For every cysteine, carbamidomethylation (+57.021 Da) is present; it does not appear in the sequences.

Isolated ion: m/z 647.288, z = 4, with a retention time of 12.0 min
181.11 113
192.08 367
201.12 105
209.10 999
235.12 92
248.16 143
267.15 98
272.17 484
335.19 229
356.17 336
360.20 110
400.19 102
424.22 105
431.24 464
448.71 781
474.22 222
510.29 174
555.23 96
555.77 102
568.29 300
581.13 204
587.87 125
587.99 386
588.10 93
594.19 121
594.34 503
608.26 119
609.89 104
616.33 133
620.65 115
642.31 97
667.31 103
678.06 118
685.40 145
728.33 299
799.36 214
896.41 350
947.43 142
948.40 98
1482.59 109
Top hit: AHFFTQGSAHSDTTSDPACHAANR
Match probability: 90%
Mods: only the fixed ones; Chemical formula: C107H156N36O38S; Theoretical neutral mass: 2585.1102 Da; Organism: Mus musculus; Observed mass: 2585.123 Da; Order taken from the database: A1-H2, F4-A9, H10-D16, A22-R24
Identified fragments:
y3 360.20
y4 431.24
y5 568.29
y6 728.33
y7 799.36
y7 2+ 400.19
y8 896.41
y8 2+ 448.71
b2 209.10
b3 356.17
b9 947.43
b9 2+ 474.22
a2 181.11
int(PACHAA) 608.26

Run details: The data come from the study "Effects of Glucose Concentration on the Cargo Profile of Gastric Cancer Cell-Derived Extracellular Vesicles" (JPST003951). The sample is from Mus musculus. Recorded for this sample: strain: GAN-KP gastric cancer cells; material: extracellular vesicles from conditioned medium. Proteolysis: trypsin. The spectra were recorded on Q Exactive.